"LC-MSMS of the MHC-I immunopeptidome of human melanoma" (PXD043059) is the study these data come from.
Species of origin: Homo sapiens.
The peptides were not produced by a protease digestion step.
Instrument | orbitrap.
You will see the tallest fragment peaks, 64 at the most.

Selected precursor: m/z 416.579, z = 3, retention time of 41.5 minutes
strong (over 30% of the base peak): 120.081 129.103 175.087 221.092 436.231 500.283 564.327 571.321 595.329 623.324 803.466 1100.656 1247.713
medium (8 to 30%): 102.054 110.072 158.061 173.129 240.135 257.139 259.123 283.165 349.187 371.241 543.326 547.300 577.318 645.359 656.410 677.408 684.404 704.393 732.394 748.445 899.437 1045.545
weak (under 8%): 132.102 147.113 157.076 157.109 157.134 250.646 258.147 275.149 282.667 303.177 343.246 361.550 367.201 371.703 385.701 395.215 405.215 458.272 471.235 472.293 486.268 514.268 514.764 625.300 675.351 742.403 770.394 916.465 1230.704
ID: RTIEALKNRF - firm
Calculated monoisotopic mass: 1246.7146 Da; Backbone bonds with an ion: 5 of 9; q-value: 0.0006
Peak labels: E immonium = 102.054, F immonium = 120.081, b4^2 = 250.646, y4^2 = 282.667, a3 = 343.246, b3 = 371.241, y3 = 436.231, b4 = 500.283, a5 = 543.326, y4-NH3 = 547.300, y4 = 564.327, b5 = 571.321, a6 = 656.410, y5 = 677.408, b6 = 684.404, y6 = 748.445